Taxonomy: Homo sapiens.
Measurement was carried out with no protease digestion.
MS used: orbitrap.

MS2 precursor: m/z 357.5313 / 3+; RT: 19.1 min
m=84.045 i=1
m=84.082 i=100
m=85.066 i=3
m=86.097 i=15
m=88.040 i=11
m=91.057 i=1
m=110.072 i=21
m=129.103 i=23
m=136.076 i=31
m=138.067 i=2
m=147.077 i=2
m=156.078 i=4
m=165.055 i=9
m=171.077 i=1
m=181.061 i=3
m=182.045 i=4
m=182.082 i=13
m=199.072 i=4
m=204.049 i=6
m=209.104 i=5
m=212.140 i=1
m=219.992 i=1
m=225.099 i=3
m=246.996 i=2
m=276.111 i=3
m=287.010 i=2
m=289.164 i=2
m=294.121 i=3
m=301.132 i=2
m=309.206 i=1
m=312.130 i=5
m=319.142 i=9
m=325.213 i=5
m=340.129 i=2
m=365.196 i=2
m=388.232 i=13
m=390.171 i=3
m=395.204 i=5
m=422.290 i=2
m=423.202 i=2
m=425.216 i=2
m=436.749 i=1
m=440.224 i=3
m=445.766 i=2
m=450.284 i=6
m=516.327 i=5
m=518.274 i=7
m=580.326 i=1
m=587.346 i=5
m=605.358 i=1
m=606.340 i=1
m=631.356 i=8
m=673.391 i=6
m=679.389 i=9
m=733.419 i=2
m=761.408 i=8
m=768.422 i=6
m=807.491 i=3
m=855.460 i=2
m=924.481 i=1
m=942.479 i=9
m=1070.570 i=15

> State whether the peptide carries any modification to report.
Negative.

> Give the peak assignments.
182.082 [y1] | 319.142 [y2] | 390.171 [y3] | 518.274 [y4] | 631.356 [y5] | 768.422 [y6] | 855.460 [y7] | 942.479 [y8] | 440.224 [b4] | 301.132 [y2-18] | 924.481 [y8-18] | 423.202 [b4-17] | 436.749 [b8-17^2] | 294.121 [int. SSH-18] | 312.130 [int. SSH] | 425.216 [int. SSHL] | 450.284 [int. HLKA] | 84.082 [imm. K-17] | 86.097 [imm. L/I] | 110.072 [imm. H] | 136.076 [imm. Y]

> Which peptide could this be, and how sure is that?
KSSHLKAHY, 0.99
Likely also present: DM[+15.9949]KYKNRV/3 at m/z 357.19, with 388.232 [y3] | 516.327 [y4] | 679.389 [y5] | 807.491 [y6]